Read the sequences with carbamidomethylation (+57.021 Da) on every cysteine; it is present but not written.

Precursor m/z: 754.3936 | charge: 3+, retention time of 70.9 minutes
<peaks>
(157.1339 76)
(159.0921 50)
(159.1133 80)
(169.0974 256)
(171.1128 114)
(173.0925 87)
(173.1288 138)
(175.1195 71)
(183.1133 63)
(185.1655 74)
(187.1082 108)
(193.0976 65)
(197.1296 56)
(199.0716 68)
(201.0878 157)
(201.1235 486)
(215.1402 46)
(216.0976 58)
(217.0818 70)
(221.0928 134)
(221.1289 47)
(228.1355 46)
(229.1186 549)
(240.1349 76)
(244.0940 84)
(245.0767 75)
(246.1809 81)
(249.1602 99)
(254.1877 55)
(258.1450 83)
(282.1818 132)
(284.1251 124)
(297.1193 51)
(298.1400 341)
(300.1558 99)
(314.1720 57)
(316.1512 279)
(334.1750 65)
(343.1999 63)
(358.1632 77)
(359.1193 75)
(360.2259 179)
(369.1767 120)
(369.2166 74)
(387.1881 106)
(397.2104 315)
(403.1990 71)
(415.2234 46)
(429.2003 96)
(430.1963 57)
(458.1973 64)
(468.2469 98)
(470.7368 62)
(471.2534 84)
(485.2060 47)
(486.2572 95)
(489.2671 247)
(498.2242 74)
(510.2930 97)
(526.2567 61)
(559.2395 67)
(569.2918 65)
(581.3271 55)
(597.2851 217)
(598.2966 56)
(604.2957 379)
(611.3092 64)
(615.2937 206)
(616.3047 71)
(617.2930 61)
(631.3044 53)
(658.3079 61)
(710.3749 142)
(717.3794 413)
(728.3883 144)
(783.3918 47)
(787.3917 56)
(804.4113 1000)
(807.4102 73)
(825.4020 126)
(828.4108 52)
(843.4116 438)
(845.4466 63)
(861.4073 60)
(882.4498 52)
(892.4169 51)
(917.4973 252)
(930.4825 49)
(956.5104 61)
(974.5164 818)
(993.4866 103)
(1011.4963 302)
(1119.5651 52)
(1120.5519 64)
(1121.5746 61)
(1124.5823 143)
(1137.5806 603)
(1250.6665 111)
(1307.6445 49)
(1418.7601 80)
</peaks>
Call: VESVAELDPAIYGLSLDENVK [99%]
Modified residues: none; Formula: C100H161N23O36; Mass error: +5.1 ppm; Intensity explained: 81%; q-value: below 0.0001; Residues the ladder does not order: V1-E2, P9-A10, V20-K21
Identified fragments: 159.1133 (int(SV-28)) | 169.0974 (int(PA)) | 171.1128 (int(VA)) | 173.0925 (int(AE-28)) | 187.1082 (int(SV)) | 193.0976 (int(YG-28)) | 199.0716 (int(ES-18)) | 201.0878 (int(AE)) | 201.1235 (a2) | 216.0976 (int(EN-28)) | 217.0818 (int(ES)) | 221.0928 (int(YG)) | 229.1186 (b2) | 240.1349 (int(SVA-18)) | 244.0940 (int(EN)) | 245.0767 (int(DE)) | 246.1809 (y2) | 258.1450 (int(SVA)) | 282.1818 (int(PAI)) | 284.1251 (int(DPA)) | 298.1400 (b3-18) | 300.1558 (int(VAE)) | 314.1720 (int(AEL)) | 316.1512 (b3) | 334.1750 (int(IYG)) | 343.1999 (y3-17) | 358.1632 (int(ELD)) | 359.1193 (int(DEN)) | 360.2259 (y3) | 387.1881 (int(ESVA)) | 397.2104 (b4-18) | 415.2234 (b4) | 429.2003 (int(AELD)) | 468.2469 (b5-18) | 471.2534 (y4-18) | 486.2572 (b5) | 489.2671 (y4) | 569.2918 (y10^2+) | 597.2851 (b6-18) | 604.2957 (y5) | 615.2937 (b6) | 710.3749 (b7-18) | 717.3794 (y6) | 728.3883 (b7) | 787.3917 (y7-17) | 804.4113 (y7) | 825.4020 (b8-18) | 843.4116 (b8) | 917.4973 (y8) | 956.5104 (y9-18) | 974.5164 (y9) | 993.4866 (b10-18) | 1011.4963 (b10) | 1119.5651 (y10-18) | 1120.5519 (y10-17) | 1124.5823 (b11) | 1137.5806 (y10) | 1250.6665 (y11) | 1418.7601 (y13)

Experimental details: The proteins were cleaved with trypsin. Acquired with HCD fragmentation.